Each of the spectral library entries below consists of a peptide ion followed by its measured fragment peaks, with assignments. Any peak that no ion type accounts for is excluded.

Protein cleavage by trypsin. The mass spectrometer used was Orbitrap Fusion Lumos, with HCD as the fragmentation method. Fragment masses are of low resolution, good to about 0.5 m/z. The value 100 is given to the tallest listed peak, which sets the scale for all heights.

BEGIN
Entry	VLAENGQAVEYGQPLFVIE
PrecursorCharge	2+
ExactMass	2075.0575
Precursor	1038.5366
185.28;31% "a2",
213.27;33% "b2",
261.20;60% "y2",
360.26;19% "y3",
413.35;12% "b4",
510.36;10% "b5-NH3",
527.39;11% "b5",
567.38;17% "b6-NH3",
584.39;10% "b6",
684.44;14% "a7",
694.43;12% "b7-H2O",
695.45;26% "b7-NH3",
712.44;30% "b7",
713.41;11% "b7 iso1",
717.51;44% "y6",
718.50;16% "y6 iso1",
755.46;11% "a8",
765.49;15% "b8-H2O",
766.47;37% "b8-NH3",
767.47;14% "b8-NH3 iso1",
783.51;50% "b8",
784.48;18% "b8 iso1",
864.57;12% "b9-H2O",
865.55;33% "b9-NH3",
866.49;10% "b9-NH3 iso1",
882.55;68% "b9",
883.52;26% "b9 iso1",
993.55;12% "b10-H2O",
994.56;23% "b10-NH3",
1011.60;81% "b10",
1012.53;29% "b10 iso1",
1157.59;14% "b11-NH3",
1174.60;32% "b11",
1175.60;16% "b11 iso1",
1231.62;19% "b12",
1341.70;21% "b13-H2O",
1342.65;31% "b13-NH3",
1343.65;14% "b13-NH3 iso1",
1359.71;100% "b13",
1360.67;64% "b13 iso1"
END
Conf.: 90%

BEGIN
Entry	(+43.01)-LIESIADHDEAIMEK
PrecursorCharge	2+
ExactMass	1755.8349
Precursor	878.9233
157.03;34% "b1",
258.17;24% "y2-H2O",
270.20;56% "b2",
276.22;28% "y2",
399.24;35% "b3",
407.24;55% "y3",
408.24;13% "y3 iso1",
468.26;49% "b4-H2O",
469.28;14% "b4-H2O iso1",
486.38;24% "b4",
487.31;10% "b4 iso1",
520.31;16% "y4",
579.99;18% "y10 2+",
591.39;17% "y5",
636.52;16% "y11 2+",
680.14;45% "y12 2+",
720.42;17% "y6",
721.43;9% "y6 iso1",
744.61;33% "y13 2+",
768.40;8% "b7-NH3",
801.17;35% "y14 2+",
835.48;25% "y7",
836.45;10% "y7 iso1",
972.54;48% "y8",
973.53;24% "y8 iso1",
1037.55;7% "b9",
1087.54;44% "y9",
1088.51;25% "y9 iso1",
1140.56;8% "y10-H2O",
1149.54;8% "b10-NH3",
1158.57;100% "y10",
1159.54;54% "y10 iso1",
1166.55;19% "b10",
1167.57;11% "b10 iso1",
1237.62;38% "b11",
1238.60;27% "b11 iso1",
1271.66;26% "y11",
1272.67;20% "y11 iso1",
1341.65;11% "y12-NH3",
1350.67;25% "b12",
1351.63;22% "b12 iso1",
1358.71;48% "y12",
1359.68;36% "y12 iso1",
1469.73;13% "y13-H2O",
1487.70;33% "y13",
1488.73;32% "y13 iso1"
END
Conf.: 85%

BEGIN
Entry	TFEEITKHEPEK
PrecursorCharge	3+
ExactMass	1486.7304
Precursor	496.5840
221.15;70% "a2",
249.18;18% "b2",
373.26;23% "y3",
479.27;17% "a4",
482.31;30% "y8-H2O 2+",
491.39;23% "y8 2+",
502.24;8% "y4",
555.96;38% "y9 2+",
611.53;54% "y10-H2O 2+",
620.53;100% "y10 2+",
639.38;11% "y5",
694.13;53% "y11 2+",
868.50;16% "y7",
869.47;7% "y7 iso1",
981.67;7% "y8"
END
Conf.: 99%